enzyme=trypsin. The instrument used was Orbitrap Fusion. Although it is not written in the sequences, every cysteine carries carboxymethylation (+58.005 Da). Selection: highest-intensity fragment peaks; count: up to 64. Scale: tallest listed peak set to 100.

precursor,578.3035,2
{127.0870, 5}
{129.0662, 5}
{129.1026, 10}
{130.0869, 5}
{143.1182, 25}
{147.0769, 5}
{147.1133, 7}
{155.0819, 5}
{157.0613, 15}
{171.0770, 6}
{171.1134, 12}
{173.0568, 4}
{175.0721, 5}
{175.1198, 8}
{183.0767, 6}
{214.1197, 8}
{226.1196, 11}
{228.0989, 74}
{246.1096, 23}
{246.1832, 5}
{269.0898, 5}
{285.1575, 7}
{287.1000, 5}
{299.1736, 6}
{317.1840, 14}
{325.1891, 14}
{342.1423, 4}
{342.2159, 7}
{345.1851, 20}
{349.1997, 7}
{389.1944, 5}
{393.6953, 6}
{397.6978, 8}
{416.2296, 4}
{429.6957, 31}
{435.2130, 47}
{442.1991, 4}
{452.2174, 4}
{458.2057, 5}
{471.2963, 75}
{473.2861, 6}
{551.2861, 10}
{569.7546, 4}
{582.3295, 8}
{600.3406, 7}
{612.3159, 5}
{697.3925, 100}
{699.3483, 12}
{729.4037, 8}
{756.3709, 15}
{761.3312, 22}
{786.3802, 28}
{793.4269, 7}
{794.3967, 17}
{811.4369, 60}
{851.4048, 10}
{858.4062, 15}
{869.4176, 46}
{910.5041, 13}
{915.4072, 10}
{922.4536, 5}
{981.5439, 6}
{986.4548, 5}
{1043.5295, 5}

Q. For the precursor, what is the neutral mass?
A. 1154.592 Da [(m/z − 1.00728) × 2].

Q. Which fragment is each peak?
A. 147.1133 y1 +K; 246.1832 y2 +V; 471.2963 y4 +PQ; 600.3406 y5 +E; 697.3925 y6 +P; 349.1997 y6++; 811.4369 y7 +N; 910.5041 y8 +V; 981.5439 y9 +A; 175.0721 b2 +SS; 246.1096 b3 +A; 129.1026 y1-H2O; 130.0869 y1-NH3; 582.3295 y5-H2O; 793.4269 y7-H2O; 157.0613 b2-H2O; 228.0989 b3-H2O; 442.1991 b5-NH3; 147.0769 a2; 143.1182 internal AV-CO; 171.1134 internal AV; 214.1197 internal VN; 226.1196 internal PQ; 285.1575 internal AVN; 325.1891 internal PQV; 452.2174 internal PEPQ; 551.2861 internal PEPQV

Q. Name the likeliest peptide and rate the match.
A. SSAVNPEPQVK
Probability: 99%

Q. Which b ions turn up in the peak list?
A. b2 and b3.